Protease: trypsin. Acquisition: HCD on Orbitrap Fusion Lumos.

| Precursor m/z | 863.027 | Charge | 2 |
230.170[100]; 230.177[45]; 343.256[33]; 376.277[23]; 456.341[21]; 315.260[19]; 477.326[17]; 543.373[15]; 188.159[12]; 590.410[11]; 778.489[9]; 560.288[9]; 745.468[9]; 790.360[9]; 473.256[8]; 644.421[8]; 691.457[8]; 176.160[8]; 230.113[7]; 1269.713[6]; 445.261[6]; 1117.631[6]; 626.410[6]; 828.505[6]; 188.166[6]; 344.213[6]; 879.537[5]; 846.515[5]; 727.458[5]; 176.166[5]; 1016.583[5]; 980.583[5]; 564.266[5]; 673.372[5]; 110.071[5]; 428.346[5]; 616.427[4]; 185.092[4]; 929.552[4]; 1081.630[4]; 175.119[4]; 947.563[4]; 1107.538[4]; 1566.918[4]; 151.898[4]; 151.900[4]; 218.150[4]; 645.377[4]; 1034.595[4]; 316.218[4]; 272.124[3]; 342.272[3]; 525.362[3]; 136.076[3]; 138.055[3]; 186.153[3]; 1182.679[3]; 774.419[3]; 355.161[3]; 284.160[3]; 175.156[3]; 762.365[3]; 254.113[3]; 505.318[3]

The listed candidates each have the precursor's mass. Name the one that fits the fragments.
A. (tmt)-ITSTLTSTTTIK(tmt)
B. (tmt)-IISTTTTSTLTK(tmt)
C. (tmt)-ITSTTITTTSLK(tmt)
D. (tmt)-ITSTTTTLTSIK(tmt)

Pick B, (tmt)-IISTTTTSTLTK(tmt). The b and y ion matches total 9 for A, 18 for B, 6 for C and 2 for D.

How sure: confident, 99%
Annotation: y1 (376.277), y2 (477.326), y3 (590.410), y4 (691.457), y5 (778.489), y6 (879.537), y7 (980.583), y8 (1081.630), y9 (1182.679), y10 (1269.713), b1 (343.256), b2 (456.341), b3 (543.373), b4 (644.421), b5 (745.468), b6 (846.515), b7 (947.563), b8 (1034.595), b3-H2O (525.362), b4-H2O (626.410), b5-H2O (727.458), b6-H2O (828.505), b7-H2O (929.552), b8-H2O (1016.583), b9-H2O (1117.631), a1 (315.260), a2 (428.346), a4 (616.427), intact tag (230.170)